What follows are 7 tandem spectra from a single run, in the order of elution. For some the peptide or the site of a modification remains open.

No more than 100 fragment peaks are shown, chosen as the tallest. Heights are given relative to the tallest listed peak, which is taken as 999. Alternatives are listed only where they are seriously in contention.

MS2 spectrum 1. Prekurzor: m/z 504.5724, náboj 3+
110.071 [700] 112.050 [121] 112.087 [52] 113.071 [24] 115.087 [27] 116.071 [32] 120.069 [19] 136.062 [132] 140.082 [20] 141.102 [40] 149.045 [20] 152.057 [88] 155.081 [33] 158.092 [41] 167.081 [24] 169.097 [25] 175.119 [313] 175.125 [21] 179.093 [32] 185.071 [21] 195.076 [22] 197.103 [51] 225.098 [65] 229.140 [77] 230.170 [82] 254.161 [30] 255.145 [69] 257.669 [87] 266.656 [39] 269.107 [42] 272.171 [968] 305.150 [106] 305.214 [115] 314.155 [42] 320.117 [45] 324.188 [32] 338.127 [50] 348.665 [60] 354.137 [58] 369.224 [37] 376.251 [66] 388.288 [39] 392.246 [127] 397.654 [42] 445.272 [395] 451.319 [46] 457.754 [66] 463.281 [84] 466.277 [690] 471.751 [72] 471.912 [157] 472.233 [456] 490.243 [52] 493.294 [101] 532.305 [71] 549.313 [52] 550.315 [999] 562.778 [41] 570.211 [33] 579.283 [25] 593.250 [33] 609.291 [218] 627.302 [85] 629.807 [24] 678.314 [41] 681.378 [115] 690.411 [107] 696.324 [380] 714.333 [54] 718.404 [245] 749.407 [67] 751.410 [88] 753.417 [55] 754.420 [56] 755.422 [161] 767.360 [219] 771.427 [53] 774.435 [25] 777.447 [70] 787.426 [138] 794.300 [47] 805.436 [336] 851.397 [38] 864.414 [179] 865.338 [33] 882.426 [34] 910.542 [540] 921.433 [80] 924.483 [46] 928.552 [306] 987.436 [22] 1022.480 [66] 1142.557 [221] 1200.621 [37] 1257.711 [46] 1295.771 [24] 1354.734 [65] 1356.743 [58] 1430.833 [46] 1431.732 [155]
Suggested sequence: [+304.2071]-STGPASHMS[+79.9663]PR
Est. probability: 99%
Ion assignments: y1 (175.119) | y2 (272.171) | y4 (570.211) | y5^2 (354.137) | y6 (794.300) | y6^2 (397.654) | y7 (865.338) | b1 (392.246) | b2 (493.294) | b3 (550.315) | b5 (718.404) | b6 (805.436) | b7^2 (471.751) | y1-NH3 (158.092) | y2-H2O (254.161) | y2-NH3 (255.145) | y4-H3PO4 (472.233) | y5-H3PO4 (609.291) | y5-H3PO4^2 (305.150) | y6-H3PO4 (696.324) | y6-H3PO4^2 (348.665) | y7-H3PO4 (767.360) | y8-H3PO4 (864.414) | y9-H3PO4 (921.433) | y10-H3PO4 (1022.480) | b3-H2O (532.305) | b6-H2O (787.426) | b7-H2O (924.483) | b9-H3PO4 (1142.557) | a5 (690.411) | a6 (777.447) | p-H3PO4^3 (471.912) | int PA-CO (141.102) | int GP (155.081) | int PA (169.097) | int SH-CO (197.103) | int SH (225.098) | int HM (269.107) | imm H (110.071) | imm R-NH3 (112.087) | intact tag (305.214)

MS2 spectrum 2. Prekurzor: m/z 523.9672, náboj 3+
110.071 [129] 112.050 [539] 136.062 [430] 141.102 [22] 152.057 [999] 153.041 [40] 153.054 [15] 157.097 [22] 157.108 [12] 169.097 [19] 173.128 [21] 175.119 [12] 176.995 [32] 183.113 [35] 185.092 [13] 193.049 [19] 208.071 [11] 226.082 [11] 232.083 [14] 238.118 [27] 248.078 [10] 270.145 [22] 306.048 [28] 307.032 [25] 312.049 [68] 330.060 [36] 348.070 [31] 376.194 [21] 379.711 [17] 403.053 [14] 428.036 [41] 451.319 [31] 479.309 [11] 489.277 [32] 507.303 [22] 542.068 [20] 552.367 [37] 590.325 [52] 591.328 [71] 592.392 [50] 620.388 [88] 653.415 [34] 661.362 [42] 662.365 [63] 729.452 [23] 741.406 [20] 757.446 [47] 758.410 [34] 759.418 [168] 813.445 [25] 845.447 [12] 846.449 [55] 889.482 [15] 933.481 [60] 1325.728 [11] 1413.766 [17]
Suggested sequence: RPPGVLHC[+57.0215]TTK[+304.2071]
Est. probability: 90%
Ion assignments: y1 (451.319) | y2 (552.367) | y3 (653.415) | y4 (813.445) | b5 (507.303) | b6 (620.388) | b7 (757.446) | y5-NH3 (933.481) | a5 (479.309) | a6 (592.392) | a7 (729.452) | imm H (110.071)

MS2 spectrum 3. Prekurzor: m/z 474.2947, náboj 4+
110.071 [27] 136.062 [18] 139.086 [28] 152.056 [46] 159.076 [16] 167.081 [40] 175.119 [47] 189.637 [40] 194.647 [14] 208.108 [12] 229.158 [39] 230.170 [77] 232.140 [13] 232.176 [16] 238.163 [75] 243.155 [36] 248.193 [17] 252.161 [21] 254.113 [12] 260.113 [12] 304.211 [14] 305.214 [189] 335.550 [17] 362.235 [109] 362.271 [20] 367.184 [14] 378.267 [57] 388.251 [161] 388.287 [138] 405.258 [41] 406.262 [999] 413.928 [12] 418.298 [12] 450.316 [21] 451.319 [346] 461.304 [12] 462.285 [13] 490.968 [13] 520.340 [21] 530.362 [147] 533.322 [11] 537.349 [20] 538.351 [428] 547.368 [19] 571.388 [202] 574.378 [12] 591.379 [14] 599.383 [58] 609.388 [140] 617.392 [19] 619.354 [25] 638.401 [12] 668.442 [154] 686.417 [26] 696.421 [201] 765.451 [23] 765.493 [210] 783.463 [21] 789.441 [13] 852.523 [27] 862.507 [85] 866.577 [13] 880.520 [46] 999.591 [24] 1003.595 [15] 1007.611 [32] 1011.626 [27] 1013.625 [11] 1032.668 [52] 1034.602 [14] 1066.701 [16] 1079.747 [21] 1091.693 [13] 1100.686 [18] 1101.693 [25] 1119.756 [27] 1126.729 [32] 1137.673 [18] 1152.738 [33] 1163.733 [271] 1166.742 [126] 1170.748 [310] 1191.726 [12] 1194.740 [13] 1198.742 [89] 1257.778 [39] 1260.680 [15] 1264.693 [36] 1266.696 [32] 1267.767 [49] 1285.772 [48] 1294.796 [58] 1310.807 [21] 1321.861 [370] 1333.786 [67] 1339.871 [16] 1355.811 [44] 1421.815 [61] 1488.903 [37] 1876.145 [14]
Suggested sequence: [+304.2071]-TPPK[+304.2071]S[-18.0106]PSASK[+304.2071]
Est. probability: 80%
Lower-ranked matches: [+304.2071]-TPPK[+304.2071]SPS[-18.0106]ASK[+304.2071] 5%
The peaks do not settle the modification site.
Ion assignments under the best match: y1 (451.319) | y2 (538.351) | y3 (609.388) | y4 (696.421) | y7 (1294.796) | y9 (1488.903) | b1 (406.262) | b4 (1032.668) | b5 (1101.693) | b6 (1198.742) | b7 (1285.772) | y2-H2O (520.340) | y3-H2O (591.379) | b7-H2O (1267.767) | a1 (378.267) | a6 (1170.748) | a7 (1257.778) | int S[-18.0106]PS (254.113) | int PK[+304.2071]S[-18.0106] (599.383) | int K[+304.2071]S[-18.0106]PS (686.417) | int PK[+304.2071]S[-18.0106]PS (783.463) | int PPK[+304.2071]S[-18.0106]PS (880.520) | intact tag (305.214)

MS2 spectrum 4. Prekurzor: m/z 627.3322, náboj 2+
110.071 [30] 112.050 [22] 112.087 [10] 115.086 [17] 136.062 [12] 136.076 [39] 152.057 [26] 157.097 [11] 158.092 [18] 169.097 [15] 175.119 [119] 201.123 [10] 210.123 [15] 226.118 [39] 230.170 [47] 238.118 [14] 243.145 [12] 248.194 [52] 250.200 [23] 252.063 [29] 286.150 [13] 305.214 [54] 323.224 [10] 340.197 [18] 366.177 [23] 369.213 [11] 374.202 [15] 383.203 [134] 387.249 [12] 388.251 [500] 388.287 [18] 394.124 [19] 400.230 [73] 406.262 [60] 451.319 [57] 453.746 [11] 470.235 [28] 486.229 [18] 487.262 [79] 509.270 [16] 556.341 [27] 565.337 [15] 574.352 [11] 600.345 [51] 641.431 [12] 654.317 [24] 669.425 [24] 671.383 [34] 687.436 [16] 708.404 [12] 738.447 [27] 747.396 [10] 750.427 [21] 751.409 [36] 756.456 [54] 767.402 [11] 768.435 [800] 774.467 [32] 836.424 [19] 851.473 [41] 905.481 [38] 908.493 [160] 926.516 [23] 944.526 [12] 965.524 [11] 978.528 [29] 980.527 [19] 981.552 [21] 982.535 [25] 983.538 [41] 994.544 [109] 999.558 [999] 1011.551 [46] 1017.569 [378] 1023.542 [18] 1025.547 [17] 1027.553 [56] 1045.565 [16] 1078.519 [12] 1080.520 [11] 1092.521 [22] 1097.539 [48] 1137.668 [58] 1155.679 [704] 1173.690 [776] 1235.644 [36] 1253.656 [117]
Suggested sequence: [+304.2071]-T[+79.9663]PALSPQR
Est. probability: 99%
Ion assignments: y1 (175.119) | y3 (400.230) | y4 (487.262) | y5 (600.345) | y6 (671.383) | y7 (768.435) | b1 (486.229) | b3 (654.317) | b4 (767.402) | y1-NH3 (158.092) | y2-NH3 (286.150) | y3-NH3 (383.203) | y4-NH3 (470.235) | y7-H2O (750.427) | y7-NH3 (751.409) | b3-H3PO4 (556.341) | b4-H3PO4 (669.425) | b5-H3PO4 (756.456) | b5-H2O (836.424) | p (1253.656) | int PALS (369.213) | imm R-NH3 (112.087) | intact tag (305.214)

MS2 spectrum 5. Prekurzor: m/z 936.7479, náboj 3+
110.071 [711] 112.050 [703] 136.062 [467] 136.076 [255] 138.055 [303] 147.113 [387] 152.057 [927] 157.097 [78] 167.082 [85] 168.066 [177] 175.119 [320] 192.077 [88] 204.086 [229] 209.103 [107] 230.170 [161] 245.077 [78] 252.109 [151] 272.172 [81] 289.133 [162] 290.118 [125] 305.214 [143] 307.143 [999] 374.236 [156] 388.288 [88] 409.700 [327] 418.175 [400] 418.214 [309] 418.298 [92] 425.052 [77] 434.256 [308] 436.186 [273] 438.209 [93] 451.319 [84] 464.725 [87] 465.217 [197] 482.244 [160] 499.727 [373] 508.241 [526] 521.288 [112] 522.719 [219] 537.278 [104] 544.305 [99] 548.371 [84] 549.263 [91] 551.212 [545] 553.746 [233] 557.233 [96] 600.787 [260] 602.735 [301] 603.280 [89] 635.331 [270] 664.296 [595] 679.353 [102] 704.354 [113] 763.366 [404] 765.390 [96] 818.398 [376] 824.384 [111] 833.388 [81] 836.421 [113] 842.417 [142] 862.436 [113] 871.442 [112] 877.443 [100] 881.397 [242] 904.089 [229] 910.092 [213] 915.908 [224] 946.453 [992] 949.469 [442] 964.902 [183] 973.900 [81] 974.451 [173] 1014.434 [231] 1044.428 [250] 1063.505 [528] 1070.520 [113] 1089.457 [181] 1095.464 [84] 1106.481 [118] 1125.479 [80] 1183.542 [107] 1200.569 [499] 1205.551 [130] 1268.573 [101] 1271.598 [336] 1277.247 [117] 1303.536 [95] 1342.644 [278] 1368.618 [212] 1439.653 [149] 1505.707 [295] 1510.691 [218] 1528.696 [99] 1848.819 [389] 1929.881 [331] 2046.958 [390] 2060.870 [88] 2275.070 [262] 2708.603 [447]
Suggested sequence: no reliable match

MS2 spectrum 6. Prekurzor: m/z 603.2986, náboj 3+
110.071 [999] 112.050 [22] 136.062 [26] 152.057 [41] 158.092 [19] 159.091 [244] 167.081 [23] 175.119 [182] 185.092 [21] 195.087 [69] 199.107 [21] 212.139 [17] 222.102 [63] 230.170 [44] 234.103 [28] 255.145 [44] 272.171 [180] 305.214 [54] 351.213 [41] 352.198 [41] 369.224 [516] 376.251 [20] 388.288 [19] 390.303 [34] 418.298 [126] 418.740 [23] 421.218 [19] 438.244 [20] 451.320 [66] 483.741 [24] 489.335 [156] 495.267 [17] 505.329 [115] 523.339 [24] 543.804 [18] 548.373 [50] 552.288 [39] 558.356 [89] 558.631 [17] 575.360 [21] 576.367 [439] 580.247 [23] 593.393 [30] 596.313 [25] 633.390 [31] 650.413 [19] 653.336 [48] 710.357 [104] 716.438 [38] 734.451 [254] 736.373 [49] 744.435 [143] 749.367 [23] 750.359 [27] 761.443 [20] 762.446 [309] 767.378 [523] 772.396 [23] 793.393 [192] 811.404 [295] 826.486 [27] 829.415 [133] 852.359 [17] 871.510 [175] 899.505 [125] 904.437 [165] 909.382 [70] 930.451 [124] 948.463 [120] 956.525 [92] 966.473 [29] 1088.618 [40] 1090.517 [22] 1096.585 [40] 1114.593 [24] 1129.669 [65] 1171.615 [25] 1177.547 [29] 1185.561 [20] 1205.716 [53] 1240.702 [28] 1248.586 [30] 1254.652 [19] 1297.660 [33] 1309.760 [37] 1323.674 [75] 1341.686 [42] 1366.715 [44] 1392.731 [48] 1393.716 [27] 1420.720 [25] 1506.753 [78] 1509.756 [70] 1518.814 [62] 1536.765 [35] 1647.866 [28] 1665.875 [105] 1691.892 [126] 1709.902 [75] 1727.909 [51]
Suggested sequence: [+304.2071]-LASWHGGTGTS[+79.9663]PPR
Est. probability: 95%
Ion assignments: y1 (175.119) | y2 (272.171) | y3 (369.224) | y8 (852.359) | y9 (909.382) | b1 (418.298) | b2 (489.335) | b3 (576.367) | b4 (762.446) | b5 (899.505) | b6 (956.525) | b8 (1114.593) | b9 (1171.615) | y1-NH3 (158.092) | y2-NH3 (255.145) | y3-H2O (351.213) | y3-NH3 (352.198) | y4-H3PO4 (438.244) | y6-H3PO4 (596.313) | y9-H3PO4 (811.404) | y10-H3PO4 (948.463) | b3-H2O (558.356) | b4-H2O (744.435) | b8-H2O (1096.585) | b10-H2O (1254.652) | b11-H3PO4 (1341.686) | a1 (390.303) | a3 (548.373) | a4 (734.451) | a5 (871.510) | p^2 (904.437) | int HG (195.087) | imm H (110.071) | imm W (159.091) | intact tag (305.214)

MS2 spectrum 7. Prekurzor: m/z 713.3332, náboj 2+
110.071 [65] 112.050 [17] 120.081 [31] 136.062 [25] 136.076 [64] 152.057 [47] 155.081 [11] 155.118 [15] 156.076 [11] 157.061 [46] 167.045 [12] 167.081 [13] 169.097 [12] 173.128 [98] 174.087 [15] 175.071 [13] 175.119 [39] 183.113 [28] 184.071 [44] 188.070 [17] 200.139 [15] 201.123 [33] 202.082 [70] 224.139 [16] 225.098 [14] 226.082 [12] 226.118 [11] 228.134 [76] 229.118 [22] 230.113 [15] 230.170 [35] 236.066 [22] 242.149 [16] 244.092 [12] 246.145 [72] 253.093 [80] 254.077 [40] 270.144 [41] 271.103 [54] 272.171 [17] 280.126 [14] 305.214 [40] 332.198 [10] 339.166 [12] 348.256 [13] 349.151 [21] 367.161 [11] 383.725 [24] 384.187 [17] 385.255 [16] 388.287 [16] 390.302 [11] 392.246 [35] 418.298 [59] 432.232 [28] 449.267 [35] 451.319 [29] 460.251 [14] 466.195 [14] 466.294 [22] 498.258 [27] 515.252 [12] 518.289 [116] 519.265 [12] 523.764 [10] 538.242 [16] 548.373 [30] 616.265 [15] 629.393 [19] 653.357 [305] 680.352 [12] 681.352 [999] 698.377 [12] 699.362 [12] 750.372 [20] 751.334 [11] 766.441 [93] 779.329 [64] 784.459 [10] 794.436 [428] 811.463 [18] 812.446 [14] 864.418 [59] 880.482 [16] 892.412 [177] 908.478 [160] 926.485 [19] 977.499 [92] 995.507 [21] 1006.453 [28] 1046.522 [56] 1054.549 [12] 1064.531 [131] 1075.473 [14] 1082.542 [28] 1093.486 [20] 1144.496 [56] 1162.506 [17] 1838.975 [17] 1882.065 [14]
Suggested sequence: [+304.2071]-SGS[+79.9663]YLNSSIN
Est. probability: 99%
Ion assignments: y2 (246.145) | b1 (392.246) | b2 (449.267) | b3 (616.265) | b4 (779.329) | b5 (892.412) | b6 (1006.453) | b7 (1093.486) | y2-H2O (228.134) | y2-NH3 (229.118) | b3-H3PO4 (518.289) | b4-H3PO4 (681.352) | b5-H3PO4 (794.436) | b6-H3PO4 (908.478) | b7-H3PO4 (995.507) | b7-H2O (1075.473) | b8-H3PO4 (1082.542) | b8-H2O (1162.506) | a4 (751.334) | a5 (864.418) | int SS-H2O (157.061) | int SI-CO (173.128) | int NS-CO (174.087) | int SS (175.071) | int SI-H2O (183.113) | int NS-H2O (184.071) | int SI (201.123) | int NS (202.082) | imm Y (136.076) | intact tag (305.214)

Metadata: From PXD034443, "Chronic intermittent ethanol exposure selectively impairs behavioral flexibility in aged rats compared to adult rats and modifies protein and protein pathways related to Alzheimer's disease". The biological material was derived from Rattus norvegicus. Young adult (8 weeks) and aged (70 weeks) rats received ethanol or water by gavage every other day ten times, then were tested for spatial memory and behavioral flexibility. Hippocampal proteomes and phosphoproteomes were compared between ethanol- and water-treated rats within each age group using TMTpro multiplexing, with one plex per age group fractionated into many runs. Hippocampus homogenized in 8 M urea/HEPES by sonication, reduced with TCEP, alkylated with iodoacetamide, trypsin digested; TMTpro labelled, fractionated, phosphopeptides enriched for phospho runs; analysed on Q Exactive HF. Conditions of this sample: material: hippocampus; time: young adult (8 weeks old at start); extract: phosphopeptide enrichment; tmt mix: ethanol gavage and water gavage rats; fraction: 10. For digestion, trypsin was used. Mass spectrometer: Q Exactive HF.